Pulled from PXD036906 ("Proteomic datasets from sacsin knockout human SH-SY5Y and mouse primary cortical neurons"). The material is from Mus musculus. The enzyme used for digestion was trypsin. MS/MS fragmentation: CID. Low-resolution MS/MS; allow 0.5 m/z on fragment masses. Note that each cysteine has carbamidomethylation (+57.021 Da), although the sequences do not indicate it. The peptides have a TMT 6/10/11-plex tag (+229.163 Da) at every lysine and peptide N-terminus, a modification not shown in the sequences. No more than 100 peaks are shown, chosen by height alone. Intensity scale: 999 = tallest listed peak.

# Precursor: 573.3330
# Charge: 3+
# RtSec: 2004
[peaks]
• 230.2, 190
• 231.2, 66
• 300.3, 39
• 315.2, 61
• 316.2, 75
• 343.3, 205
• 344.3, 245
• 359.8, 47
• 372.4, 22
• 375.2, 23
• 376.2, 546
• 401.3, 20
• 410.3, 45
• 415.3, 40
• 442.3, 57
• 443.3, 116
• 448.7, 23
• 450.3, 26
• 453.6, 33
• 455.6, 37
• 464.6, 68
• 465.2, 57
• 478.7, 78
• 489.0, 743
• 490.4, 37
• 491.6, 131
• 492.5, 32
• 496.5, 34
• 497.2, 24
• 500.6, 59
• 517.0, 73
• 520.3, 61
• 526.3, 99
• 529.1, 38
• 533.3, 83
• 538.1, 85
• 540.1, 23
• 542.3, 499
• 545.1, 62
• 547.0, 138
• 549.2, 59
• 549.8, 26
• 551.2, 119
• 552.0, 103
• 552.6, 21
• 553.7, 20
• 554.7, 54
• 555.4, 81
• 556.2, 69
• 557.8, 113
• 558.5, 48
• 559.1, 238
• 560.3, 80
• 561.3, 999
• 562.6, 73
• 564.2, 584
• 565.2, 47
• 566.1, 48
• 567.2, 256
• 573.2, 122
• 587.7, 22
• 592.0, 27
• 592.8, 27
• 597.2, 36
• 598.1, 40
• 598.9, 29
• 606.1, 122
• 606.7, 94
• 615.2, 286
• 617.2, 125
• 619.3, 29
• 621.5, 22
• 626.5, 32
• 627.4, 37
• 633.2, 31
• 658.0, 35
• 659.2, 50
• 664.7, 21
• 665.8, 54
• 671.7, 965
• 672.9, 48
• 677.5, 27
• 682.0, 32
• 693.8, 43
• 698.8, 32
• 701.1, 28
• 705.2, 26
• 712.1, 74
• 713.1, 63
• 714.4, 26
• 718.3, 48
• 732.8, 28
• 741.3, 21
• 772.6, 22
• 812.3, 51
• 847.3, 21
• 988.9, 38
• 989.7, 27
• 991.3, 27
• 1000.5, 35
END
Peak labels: y1 +K = 376.2; y3 +QL = 617.2; y4 +T = 718.3; b5 = 741.3; b6 +A = 812.3; b8 +ST = 1000.5; b9++ +T = 551.2; b11++ +QL = 671.7; y9-H2O++ = 564.2; b8-H2O++ = 491.6; b9-H2O++ = 542.3; y2 or y7++ = 489.0; precursor-H2O+++ = 567.2
Peptide call: QNTPAASTTQLK [98%]
PTMs: only the fixed ones; Mass error: -0.2 ppm; Share of listed intensity explained: 40%; Bond coverage: 5 of 11; Protein match: Coiled-coil and C2 domain-containing protein 1A (Cc2d1a, Q8K1A6); Location: 446-457; Precursor neutral mass: 1716.977 Da